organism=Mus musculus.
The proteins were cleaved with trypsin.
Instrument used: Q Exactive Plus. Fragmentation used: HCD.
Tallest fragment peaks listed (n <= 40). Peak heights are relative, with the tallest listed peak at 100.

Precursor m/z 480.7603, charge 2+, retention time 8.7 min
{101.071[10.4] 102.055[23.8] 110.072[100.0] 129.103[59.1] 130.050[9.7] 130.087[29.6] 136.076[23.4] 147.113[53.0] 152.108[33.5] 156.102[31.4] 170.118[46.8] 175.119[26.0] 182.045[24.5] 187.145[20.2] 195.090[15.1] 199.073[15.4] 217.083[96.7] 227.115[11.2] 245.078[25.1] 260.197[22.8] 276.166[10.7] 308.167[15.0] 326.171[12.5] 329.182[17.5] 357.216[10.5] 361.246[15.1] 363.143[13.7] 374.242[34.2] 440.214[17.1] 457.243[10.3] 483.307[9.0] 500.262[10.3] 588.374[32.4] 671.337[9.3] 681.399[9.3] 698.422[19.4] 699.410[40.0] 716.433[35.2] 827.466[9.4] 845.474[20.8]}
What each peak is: 101.07 Imm-Q | 102.06 Imm-E | 129.10 y1-H2O | 130.09 y1-NH3 | 147.11 y1 | 217.08 a2 | 245.08 b2 | 260.20 y2 | 357.22 y3-NH3 | 374.24 y3 | 457.24 int. QK[hydroxyisobutyryl]N | 588.37 y4 | 699.41 y5-NH3 | 716.43 y5 | 827.47 y6-H2O | 845.47 y6
Ranking:
- DEQK[hydroxyisobutyryl]NLK | highly likely
Modifications: hydroxyisobutyrylation on K4
Mass error: +14.2 ppm
Protein match: 26S proteasome regulatory subunit 6B (Psmc4, P54775)
Observed mass: 959.506 Da
Stretches of unproven order: none